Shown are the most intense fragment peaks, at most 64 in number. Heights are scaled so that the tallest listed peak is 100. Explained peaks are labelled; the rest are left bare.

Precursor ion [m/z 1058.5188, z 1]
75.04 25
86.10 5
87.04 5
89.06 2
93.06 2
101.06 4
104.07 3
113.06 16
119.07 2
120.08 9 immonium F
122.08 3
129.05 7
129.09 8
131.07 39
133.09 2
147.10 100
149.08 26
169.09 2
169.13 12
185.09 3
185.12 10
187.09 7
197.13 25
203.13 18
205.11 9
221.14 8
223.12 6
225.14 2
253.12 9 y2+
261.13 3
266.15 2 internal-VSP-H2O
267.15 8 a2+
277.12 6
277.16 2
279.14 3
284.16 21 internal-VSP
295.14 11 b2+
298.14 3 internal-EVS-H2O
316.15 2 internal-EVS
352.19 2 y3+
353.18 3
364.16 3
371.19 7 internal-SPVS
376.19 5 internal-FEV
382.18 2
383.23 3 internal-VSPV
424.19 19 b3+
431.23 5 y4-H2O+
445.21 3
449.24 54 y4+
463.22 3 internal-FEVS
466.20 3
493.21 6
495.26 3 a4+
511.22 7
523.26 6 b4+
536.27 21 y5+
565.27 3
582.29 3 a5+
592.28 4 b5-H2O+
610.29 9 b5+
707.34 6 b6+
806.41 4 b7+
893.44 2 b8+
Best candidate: FFEVSPVSF (99%)
Mods: none
Monoisotopic mass: 1057.5120 Da
From protein: Prolyl 3-hydroxylase OGFOD1 (OGFOD1, Q8N543)
Location: 209-217
Protein's organism: Homo sapiens

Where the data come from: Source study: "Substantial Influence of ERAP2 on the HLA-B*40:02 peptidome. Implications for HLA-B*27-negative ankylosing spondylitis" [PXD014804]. Source organism: Homo sapiens. No protease was used to prepare these peptides. Mass spectrometer: Q Exactive. Fragmentation method: HCD.